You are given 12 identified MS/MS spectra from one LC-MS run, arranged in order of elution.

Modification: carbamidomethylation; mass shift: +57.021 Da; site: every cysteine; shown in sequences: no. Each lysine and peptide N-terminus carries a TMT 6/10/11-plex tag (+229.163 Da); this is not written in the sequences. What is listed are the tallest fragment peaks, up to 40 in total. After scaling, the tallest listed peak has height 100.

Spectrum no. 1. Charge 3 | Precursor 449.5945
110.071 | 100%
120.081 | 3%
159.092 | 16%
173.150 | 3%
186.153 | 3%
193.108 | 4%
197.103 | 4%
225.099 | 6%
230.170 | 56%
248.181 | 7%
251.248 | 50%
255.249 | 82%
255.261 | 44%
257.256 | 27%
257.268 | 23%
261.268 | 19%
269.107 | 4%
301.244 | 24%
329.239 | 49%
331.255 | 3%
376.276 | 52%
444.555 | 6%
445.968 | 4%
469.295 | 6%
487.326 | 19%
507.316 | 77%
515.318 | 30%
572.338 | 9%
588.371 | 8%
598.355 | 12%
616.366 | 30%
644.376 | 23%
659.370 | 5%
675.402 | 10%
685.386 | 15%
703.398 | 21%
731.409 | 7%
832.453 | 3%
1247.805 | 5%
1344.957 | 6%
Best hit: VWTSHMK, almost certain
Modifications: only the fixed ones; Monoisotopic mass: 1345.7582 Da; Precursor error: +2.6 ppm; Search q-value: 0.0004; Measured neutral mass: 1345.762 Da; Order taken from the database: none
Fragment matches:
- 376.276: y1
- 507.316: y2
- 644.376: y3
- 731.409: y4
- 832.453: y5
- 329.239: b1
- 515.318: b2
- 616.366: b3
- 703.398: b4
- 598.355: b3-H2O
- 685.386: b4-H2O
- 301.244: a1
- 487.326: a2
- 588.371: a3
- 675.402: a4
- 197.103: int SH-CO
- 225.099: int SH
- 269.107: int HM
- 110.071: immonium H
- 159.092: immonium W
- 230.170: intact tag

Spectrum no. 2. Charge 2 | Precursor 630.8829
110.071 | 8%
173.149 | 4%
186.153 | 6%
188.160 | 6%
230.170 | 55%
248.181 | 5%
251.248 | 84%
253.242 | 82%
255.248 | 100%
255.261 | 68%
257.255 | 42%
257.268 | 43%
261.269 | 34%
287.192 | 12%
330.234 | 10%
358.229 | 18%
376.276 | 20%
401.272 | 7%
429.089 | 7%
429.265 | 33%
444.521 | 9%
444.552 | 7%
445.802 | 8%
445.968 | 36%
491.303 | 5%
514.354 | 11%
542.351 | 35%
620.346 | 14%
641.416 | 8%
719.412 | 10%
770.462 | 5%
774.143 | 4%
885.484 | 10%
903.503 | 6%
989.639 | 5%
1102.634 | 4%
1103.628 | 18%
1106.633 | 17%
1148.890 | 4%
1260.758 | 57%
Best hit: GAAIVEDK, almost certain
Modifications: only the fixed ones; Monoisotopic mass: 1259.7491 Da; Precursor error: +1.7 ppm; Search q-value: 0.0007; Organism: Cyprinodon variegatus; Measured neutral mass: 1259.751 Da; Order taken from the database: none
Fragment matches:
- 376.276: y1
- 491.303: y2
- 620.346: y3
- 719.412: y4
- 287.192: b1
- 358.229: b2
- 429.265: b3
- 542.351: b4
- 641.416: b5
- 770.462: b6
- 885.484: b7
- 330.234: a2
- 401.272: a3
- 514.354: a4
- 1260.758: prec
- 230.170: intact tag

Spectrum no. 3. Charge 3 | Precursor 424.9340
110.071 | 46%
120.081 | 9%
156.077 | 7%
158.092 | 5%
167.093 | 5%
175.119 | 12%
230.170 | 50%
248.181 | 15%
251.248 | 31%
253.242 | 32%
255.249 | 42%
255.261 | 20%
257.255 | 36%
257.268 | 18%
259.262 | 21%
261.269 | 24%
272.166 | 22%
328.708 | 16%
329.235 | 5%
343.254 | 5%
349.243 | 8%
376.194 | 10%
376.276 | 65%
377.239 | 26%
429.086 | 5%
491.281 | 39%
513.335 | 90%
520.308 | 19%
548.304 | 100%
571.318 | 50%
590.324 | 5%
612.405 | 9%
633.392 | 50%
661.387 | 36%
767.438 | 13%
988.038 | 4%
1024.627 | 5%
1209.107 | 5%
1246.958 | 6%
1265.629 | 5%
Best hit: FNGLVHK, almost certain
Modifications: only the fixed ones; Monoisotopic mass: 1271.7756 Da; Precursor error: +3.6 ppm; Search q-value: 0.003; Organism: Cyprinodon variegatus; Measured neutral mass: 1271.780 Da; Order taken from the database: none
Fragment matches:
- 376.276: y1
- 513.335: y2
- 612.405: y3
- 377.239: b1
- 491.281: b2
- 548.304: b3
- 661.387: b4
- 349.243: a1
- 520.308: a3
- 633.392: a4
- 110.071: immonium H
- 120.081: immonium F
- 230.170: intact tag

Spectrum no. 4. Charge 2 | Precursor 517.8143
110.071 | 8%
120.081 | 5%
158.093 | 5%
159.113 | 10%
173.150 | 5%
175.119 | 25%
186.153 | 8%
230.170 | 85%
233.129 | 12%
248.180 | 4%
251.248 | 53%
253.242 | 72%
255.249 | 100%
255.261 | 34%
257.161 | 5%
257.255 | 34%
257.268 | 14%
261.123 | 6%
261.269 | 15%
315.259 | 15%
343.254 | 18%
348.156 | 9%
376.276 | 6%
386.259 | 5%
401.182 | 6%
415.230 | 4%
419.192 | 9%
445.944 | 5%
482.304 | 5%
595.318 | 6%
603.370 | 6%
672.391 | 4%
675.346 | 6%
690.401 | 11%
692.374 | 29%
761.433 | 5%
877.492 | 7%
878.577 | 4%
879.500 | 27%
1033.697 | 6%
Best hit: LPYSAVR, almost certain
Modifications: only the fixed ones; Monoisotopic mass: 1033.6123 Da; Precursor error: +1.7 ppm; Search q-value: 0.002; Organism: Cyprinodon variegatus; Measured neutral mass: 1033.614 Da; Order taken from the database: none
Fragment matches:
- 175.119: y1
- 595.318: y5
- 692.374: y6
- 343.254: b1
- 603.370: b3
- 690.401: b4
- 761.433: b5
- 158.093: y1-NH3
- 257.161: y2-NH3
- 415.230: y4-NH3
- 675.346: y6-NH3
- 672.391: b4-H2O
- 315.259: a1
- 348.156: int PYS
- 419.192: int PYSA
- 230.170: intact tag

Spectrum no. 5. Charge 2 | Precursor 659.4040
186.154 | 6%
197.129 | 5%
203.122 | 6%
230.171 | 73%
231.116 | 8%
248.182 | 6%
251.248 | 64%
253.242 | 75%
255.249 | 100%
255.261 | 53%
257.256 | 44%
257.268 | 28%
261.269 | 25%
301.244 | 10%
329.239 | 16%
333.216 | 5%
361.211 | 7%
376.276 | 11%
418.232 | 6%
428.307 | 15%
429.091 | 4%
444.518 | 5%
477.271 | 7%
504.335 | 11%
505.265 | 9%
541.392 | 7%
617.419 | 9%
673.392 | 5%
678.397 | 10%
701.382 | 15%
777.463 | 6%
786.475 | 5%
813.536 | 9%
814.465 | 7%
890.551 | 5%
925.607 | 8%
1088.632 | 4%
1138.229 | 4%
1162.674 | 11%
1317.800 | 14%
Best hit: MGSPVLQK, highly likely
Modifications: only the fixed ones; Monoisotopic mass: 1316.7892 Da; Precursor error: +3.2 ppm; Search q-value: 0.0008; Organism: Cyprinodon variegatus; Measured neutral mass: 1316.793 Da; Order taken from the database: P4-V5
Fragment matches:
- 376.276: y1
- 504.335: y2
- 617.419: y3
- 813.536: y5
- 361.211: b1
- 418.232: b2
- 505.265: b3
- 701.382: b5
- 814.465: b6
- 333.216: a1
- 477.271: a3
- 673.392: a5
- 786.475: a6
- 1317.800: prec
- 230.171: intact tag

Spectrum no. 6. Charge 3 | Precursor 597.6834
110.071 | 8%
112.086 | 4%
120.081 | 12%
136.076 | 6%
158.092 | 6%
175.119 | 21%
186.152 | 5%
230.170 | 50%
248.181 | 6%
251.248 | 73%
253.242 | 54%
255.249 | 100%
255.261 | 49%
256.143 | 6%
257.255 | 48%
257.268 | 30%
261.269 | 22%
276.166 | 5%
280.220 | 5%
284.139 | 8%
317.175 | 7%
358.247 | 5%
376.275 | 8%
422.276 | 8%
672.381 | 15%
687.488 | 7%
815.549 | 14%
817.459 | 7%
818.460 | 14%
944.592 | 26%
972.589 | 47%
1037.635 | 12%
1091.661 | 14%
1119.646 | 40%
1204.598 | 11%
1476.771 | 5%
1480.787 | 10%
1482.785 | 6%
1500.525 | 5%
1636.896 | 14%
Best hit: KQQEFPWLTR, almost certain
Modifications: only the fixed ones; Monoisotopic mass: 1790.0245 Da; Precursor error: +2.2 ppm; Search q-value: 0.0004; Organism: Cyprinodon variegatus; Measured neutral mass: 1790.028 Da; Order taken from the database: P6-L8
Fragment matches:
- 175.119: y1
- 276.166: y2
- 672.381: y5
- 1204.598: y9
- 358.247: b2^2
- 422.276: b3^2
- 972.589: b4
- 1119.646: b5
- 158.092: y1-NH3
- 687.488: a2
- 815.549: a3
- 944.592: a4
- 1091.661: a5
- 112.086: immonium R-NH3
- 120.081: immonium F
- 230.170: intact tag

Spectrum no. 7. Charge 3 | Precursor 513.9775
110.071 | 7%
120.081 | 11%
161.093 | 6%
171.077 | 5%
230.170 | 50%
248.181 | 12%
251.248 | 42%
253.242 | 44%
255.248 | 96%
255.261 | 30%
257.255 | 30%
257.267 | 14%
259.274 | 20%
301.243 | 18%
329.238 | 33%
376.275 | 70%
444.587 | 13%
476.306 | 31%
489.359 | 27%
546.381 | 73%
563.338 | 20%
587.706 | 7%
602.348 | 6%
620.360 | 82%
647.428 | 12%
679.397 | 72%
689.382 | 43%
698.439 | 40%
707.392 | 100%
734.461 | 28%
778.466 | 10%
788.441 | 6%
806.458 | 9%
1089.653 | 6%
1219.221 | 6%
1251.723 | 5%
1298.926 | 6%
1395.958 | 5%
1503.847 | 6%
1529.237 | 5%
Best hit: VFSGSVSTGLK, almost certain
Modifications: only the fixed ones; Monoisotopic mass: 1538.9074 Da; Precursor error: +2.1 ppm; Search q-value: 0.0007; Measured neutral mass: 1538.911 Da; Order taken from the database: none
Fragment matches:
- 376.275: y1
- 489.359: y2
- 546.381: y3
- 647.428: y4
- 734.461: y5
- 329.238: b1
- 476.306: b2
- 563.338: b3
- 620.360: b4
- 707.392: b5
- 806.458: b6
- 602.348: b4-H2O
- 689.382: b5-H2O
- 301.243: a1
- 679.397: a5
- 778.466: a6
- 120.081: immonium F
- 230.170: intact tag

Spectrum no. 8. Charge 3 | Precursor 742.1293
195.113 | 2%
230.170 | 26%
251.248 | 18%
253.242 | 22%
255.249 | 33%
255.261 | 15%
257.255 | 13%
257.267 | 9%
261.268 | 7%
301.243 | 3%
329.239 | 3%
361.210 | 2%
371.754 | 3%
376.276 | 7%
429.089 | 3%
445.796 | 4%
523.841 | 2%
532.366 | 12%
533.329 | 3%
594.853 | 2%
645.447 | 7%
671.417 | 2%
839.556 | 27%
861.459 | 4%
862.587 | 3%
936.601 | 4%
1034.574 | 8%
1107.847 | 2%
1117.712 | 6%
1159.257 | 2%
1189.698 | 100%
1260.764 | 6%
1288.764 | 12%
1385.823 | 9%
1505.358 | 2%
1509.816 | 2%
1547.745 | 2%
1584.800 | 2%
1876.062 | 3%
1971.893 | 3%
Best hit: VGFKPSDVPPPLGVK, almost certain
Modifications: only the fixed ones; Monoisotopic mass: 2223.3600 Da; Precursor error: +2.7 ppm; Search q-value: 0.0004; Organism: Cyprinodon variegatus; Measured neutral mass: 2223.366 Da; Order taken from the database: G2-F3, P5-D7, G13-V14
Fragment matches:
- 376.276: y1
- 532.366: y3
- 645.447: y4
- 371.754: y5^2
- 839.556: y6
- 936.601: y7
- 329.239: b1
- 533.329: b3
- 445.796: b4^2
- 1189.698: b7
- 1288.764: b8
- 1385.823: b9
- 301.243: a1
- 1260.764: a8
- 195.113: int PP
- 230.170: intact tag

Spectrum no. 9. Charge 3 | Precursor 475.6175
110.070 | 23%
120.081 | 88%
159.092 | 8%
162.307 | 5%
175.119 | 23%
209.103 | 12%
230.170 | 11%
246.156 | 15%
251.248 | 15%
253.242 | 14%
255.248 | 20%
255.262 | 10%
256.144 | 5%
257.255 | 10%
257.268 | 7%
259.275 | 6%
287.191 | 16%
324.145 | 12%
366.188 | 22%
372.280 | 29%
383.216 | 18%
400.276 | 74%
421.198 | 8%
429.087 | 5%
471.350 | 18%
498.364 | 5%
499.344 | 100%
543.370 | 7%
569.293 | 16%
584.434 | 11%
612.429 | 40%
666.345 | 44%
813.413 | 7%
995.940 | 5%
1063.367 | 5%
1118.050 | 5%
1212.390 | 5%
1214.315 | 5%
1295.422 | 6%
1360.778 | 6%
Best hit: GIVLFPWHAR, almost certain
Modifications: only the fixed ones; Monoisotopic mass: 1423.8291 Da; Precursor error: +1.1 ppm; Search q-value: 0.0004; Measured neutral mass: 1423.831 Da; Order taken from the database: none
Fragment matches:
- 175.119: y1
- 246.156: y2
- 383.216: y3
- 569.293: y4
- 666.345: y5
- 813.413: y6
- 287.191: b1
- 400.276: b2
- 499.344: b3
- 612.429: b4
- 366.188: y3-NH3
- 372.280: a2
- 471.350: a3
- 584.434: a4
- 209.103: int HA
- 324.145: int WH
- 421.198: int PWH
- 110.070: immonium H
- 120.081: immonium F
- 159.092: immonium W
- 230.170: intact tag

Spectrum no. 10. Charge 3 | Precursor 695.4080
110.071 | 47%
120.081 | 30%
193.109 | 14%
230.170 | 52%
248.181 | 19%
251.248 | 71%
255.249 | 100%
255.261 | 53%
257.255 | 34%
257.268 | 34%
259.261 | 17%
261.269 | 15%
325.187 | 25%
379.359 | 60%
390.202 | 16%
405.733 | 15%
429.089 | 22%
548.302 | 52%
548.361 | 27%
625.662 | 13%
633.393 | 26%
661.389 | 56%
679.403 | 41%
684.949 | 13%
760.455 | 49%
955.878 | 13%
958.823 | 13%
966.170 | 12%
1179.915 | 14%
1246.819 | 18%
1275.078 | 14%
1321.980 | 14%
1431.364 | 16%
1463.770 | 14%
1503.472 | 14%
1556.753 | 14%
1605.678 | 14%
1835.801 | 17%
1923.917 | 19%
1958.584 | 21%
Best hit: FGNIVPLNLAHMTAK, highly likely
Modifications: only the fixed ones; Monoisotopic mass: 2083.2018 Da; Precursor error: +0.2 ppm; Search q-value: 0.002; Organism: Cyprinodon variegatus; Measured neutral mass: 2083.202 Da; Order taken from the database: F1-N3, P6-H11, T13-K15
Fragment matches:
- 548.361: y3
- 679.403: y4
- 548.302: b3
- 661.389: b4
- 760.455: b5
- 633.393: a4
- 325.187: int PLN
- 110.071: immonium H
- 120.081: immonium F
- 230.170: intact tag

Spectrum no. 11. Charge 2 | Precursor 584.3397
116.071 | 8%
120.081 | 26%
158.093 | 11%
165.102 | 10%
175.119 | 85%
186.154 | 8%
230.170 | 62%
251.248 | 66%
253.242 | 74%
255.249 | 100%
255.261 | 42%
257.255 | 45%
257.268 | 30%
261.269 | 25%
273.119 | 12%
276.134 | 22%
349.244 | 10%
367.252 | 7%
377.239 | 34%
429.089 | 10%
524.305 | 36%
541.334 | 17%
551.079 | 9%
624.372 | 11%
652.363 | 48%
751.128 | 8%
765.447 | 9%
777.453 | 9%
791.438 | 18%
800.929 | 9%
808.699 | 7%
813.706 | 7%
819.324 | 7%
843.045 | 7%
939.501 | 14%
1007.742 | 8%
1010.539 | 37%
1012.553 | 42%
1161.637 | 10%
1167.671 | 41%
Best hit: FFQLLDR, highly likely
Modifications: only the fixed ones; Monoisotopic mass: 1166.6651 Da; Precursor error: -0.2 ppm; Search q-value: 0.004; Measured neutral mass: 1166.665 Da; Order taken from the database: L5-D6
Fragment matches:
- 175.119: y1
- 791.438: y6
- 377.239: b1
- 524.305: b2
- 652.363: b3
- 765.447: b4
- 158.093: y1-NH3
- 273.119: y2-NH3
- 349.244: a1
- 624.372: a3
- 1167.671: prec
- 120.081: immonium F
- 230.170: intact tag

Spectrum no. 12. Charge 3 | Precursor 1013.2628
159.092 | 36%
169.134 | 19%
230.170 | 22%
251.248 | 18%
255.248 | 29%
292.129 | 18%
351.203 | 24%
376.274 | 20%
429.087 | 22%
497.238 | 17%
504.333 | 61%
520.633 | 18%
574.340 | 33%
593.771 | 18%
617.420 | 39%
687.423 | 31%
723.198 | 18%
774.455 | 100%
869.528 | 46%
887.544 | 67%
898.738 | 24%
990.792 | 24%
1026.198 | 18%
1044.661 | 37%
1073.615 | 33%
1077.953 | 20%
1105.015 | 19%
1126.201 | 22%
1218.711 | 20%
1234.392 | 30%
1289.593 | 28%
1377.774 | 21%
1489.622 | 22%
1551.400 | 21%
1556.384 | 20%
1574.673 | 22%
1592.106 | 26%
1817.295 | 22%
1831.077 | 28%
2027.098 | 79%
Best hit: GVTSISLWPGPVQTELVSQLVIQK, highly likely
Modifications: only the fixed ones; Monoisotopic mass: 3036.7629 Da; Precursor error: +1.2 ppm; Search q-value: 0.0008; Organism: Cyprinodon variegatus; Measured neutral mass: 3036.767 Da; Order taken from the database: G1-S4, P9-V17, S18-V21
Fragment matches:
- 376.274: y1
- 504.333: y2
- 617.420: y3
- 1044.661: y7
- 574.340: b4
- 687.423: b5
- 774.455: b6
- 887.544: b7
- 1073.615: b8
- 869.528: b7-H2O
- 351.203: int PGPV
- 159.092: immonium W
- 230.170: intact tag

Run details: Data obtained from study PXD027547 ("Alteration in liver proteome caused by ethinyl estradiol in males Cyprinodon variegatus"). The sample was sourced from Cyprinodon variegatus. Digested with trypsin. The instrument used was LTQ Orbitrap Elite.